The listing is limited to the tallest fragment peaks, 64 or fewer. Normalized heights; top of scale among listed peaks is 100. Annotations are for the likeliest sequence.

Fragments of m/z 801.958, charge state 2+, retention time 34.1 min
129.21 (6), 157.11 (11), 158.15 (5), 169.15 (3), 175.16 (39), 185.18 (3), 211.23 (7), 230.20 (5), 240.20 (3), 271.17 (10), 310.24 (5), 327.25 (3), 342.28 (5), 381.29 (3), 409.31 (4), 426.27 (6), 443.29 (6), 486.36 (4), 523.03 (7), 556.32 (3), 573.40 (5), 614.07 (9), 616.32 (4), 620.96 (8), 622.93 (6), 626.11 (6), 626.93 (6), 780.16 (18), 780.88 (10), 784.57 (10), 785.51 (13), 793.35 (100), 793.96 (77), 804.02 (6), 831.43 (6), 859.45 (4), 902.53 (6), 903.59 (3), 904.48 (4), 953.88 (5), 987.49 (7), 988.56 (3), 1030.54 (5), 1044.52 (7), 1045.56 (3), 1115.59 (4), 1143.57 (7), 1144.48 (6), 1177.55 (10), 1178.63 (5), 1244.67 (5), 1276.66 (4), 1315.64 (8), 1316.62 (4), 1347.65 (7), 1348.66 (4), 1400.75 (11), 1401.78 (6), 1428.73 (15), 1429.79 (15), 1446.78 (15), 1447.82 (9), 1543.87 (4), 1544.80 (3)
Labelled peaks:
y1: 175.16
y6: 616.32
y9: 902.53
y10: 1030.54
y11: 1177.55
y12: 1276.66
y13: 1347.65
y14: 1446.78
b3: 327.25
b4: 426.27
b5: 573.40
b8: 859.45
b9: 987.49
b10: 1044.52
b11: 1143.57
b12: 1244.67
b13: 1315.64
b14: 1428.73
y1-H2O: 157.11
y2-NH3: 271.17
y14-NH3: 1429.79
b3-NH3: 310.24
b4-NH3: 409.31
b5-NH3: 556.32
a11: 1115.59
a14: 1400.75
y9 M+1: 903.59
b9 M+1: 988.56
b10 M+1: 1045.56
b11 M+1: 1144.48
y11 M+1: 1178.63
b13 M+1: 1316.62
y13 M+1: 1348.66
y14 M+1: 1447.82
Peptide: RVAVFQASQGVTALR
ID confidence: 0.99
Mods: none
Theoretical neutral mass: 1601.9002 Da
Intensity explained: 42%
Cleavages seen: 13 of 14
Observed mass: 1601.901 Da
Order taken from the database: A7-S8

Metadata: Peptides were generated by digestion with trypsin. The spectra come from Orbitrap Fusion, and fragmentation was by HCD. Fragment m/z values are accurate only to about 0.5.